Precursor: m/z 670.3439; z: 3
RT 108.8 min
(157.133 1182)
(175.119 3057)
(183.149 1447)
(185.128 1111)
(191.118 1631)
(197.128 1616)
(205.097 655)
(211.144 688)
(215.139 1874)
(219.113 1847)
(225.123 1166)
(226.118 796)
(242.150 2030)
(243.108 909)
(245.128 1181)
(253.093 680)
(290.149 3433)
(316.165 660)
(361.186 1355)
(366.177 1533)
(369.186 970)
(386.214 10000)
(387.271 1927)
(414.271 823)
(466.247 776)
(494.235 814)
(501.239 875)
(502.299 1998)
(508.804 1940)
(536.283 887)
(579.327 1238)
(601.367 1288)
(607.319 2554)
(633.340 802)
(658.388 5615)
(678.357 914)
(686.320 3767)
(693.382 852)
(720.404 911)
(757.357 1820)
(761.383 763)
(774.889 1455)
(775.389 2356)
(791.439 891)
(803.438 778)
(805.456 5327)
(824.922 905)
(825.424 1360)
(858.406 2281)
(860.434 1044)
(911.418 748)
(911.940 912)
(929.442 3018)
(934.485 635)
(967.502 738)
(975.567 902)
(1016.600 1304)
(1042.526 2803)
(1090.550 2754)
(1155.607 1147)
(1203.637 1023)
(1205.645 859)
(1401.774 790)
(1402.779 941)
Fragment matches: 175.12 -> y1; 386.21 -> y3; 501.24 -> y4; 686.32 -> y6; 757.36 -> y7; 858.41 -> y8; 929.44 -> y9; 1042.53 -> y10; 1155.61 -> y11; 824.92 -> y16++; 860.43 -> y17++; 290.15 -> b3; 361.19 -> b4; 967.50 -> b10; 369.19 -> y3-NH3; 366.18 -> int LDH; 825.42 -> y16++ M+1
Possible peptides:
* AAFAAGLDHLLATAGQDPNR	0.99
Monoisotopic mass: 2008.0126 Da | Precursor mass error: -1.4 ppm | Bonds covered: 11 of 19 | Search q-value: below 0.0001 | From protein: 3-methylmercaptopropionyl-CoA dehydrogenase (dmdC, Q5LLW7) | Species: Ruegeria pomeroyi | Precursor neutral mass: 2008.010 Da | Residues whose order the peaks leave open: A1-F3, A5-H9, G15-Q16, P18-N19
Probably mixed in: LQVEHPVTEGIFGVDLVR, charge 3, m/z 670.03; its peaks: 242.15 -> b2; 387.27 -> y3; 502.30 -> y4; 601.37 -> y5; 607.32 -> b5; 658.39 -> y6; 803.44 -> b7; 805.46 -> y7; 975.57 -> y9; 1090.55 -> b10; 1203.64 -> b11; 1205.65 -> y11; 1401.77 -> y13

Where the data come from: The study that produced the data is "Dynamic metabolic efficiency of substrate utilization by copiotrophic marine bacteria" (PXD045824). Species listed for the study: Alteromonas macleodii and Ruegeria pomeroyi DSS-3. Sample conditions: strain: DSS-3; material: cells; medium: glucose + acetate. The protease used was trypsin. Instrument: Orbitrap Fusion.